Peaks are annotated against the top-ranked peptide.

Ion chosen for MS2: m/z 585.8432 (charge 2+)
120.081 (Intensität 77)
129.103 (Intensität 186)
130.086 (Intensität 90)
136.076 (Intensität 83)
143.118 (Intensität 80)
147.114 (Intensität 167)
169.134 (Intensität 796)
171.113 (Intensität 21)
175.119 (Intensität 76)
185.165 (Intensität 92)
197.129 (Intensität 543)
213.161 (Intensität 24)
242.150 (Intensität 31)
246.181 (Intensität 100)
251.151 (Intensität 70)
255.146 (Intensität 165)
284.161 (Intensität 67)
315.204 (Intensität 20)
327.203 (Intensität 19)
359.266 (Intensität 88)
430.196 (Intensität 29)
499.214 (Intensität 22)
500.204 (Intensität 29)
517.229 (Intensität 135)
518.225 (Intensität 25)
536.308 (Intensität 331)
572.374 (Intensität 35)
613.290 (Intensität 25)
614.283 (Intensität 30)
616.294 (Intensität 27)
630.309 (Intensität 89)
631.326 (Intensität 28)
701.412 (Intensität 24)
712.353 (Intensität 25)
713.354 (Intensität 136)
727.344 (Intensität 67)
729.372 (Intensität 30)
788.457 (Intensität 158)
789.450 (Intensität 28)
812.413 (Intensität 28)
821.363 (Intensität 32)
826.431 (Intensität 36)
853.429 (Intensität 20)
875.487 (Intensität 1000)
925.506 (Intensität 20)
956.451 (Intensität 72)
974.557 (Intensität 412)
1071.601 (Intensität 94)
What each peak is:
mz,ion
129.103,y_1-H2O
130.086,y_1-NH3
147.114,y_1
169.134,a_2
185.165,internal VI-CO
197.129,b_2
213.161,internal VI
246.181,y_2
284.161,internal PVS
327.203,internal NVI
359.266,y_3
430.196,internal SENV
536.308,y_10^2+
572.374,y_5
614.283,internal PVSSEN
701.412,y_6
713.354,b_7
788.457,y_7
812.413,b_8
875.487,y_8
925.506,b_9
974.557,y_9
1071.601,y_10
Putative IDs:
1. VPVSSENVIVK (0.99)
PTMs: none | Chemical formula: C52H91N13O17 | Error: +5.3 ppm | Matched intensity: 77% | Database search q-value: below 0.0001 | Observed mass: 1169.672 Da | Residues whose order the peaks leave open: none

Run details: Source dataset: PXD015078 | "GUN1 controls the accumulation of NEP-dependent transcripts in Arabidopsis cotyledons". Taxon: Arabidopsis thaliana. The sample: strain: Col-0; genotype: wild type; material: seedlings (cotyledons); treatment: none (no lincomycin); time: 6 days after sowing; extract: soluble protein fraction. Digest: trypsin. The peptides were measured on Q Exactive.